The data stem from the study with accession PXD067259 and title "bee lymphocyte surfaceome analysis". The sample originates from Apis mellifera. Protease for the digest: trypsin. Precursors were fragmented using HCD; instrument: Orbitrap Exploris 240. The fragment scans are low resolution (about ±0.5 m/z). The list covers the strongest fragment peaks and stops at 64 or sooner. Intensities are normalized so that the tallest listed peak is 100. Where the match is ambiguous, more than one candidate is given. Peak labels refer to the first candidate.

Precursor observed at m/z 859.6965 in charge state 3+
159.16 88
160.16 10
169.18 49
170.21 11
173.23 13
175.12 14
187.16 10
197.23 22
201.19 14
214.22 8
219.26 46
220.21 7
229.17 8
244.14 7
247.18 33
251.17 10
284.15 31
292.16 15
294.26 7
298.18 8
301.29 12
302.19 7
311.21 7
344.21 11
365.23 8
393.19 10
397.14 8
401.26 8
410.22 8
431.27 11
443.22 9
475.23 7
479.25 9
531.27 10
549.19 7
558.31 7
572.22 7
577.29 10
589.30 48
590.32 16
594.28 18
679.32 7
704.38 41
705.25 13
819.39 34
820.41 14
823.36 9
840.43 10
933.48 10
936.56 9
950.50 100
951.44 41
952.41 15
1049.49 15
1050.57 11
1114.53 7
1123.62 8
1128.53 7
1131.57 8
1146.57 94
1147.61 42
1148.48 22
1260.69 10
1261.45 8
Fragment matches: y8 = 950.50, y10 = 1146.57, imm W = 159.16, y5 = 589.30, a2 = 219.26, y10 iso1 = 1147.61, y8 iso1 = 951.44, y6 = 704.38, y7 = 819.39, b2 = 247.18, b5-NH3 = 594.28, y5 iso1 = 590.32, y9 = 1049.49, y7 iso1 = 820.41, y1 = 175.12, y6 iso1 = 705.25, y9 iso1 = 1050.57, y8-NH3 = 933.48, b7 = 840.43, y11 = 1260.69, b4-H2O = 479.25, b7-NH3 = 823.36, b3 = 410.22, b9 = 1131.57, b2-H2O = 229.17, y3-NH3 = 401.26, y4 = 475.23, b9-NH3 = 1114.53, y5-NH3 = 572.22
Assignment: VFYSNNDYQWNPVMDDNGNER
Certainty: confident, 99%
Alternatives: n/a
Mods: none | Formula: C111H153N31O39S | Neutral mass: 2576.068 Da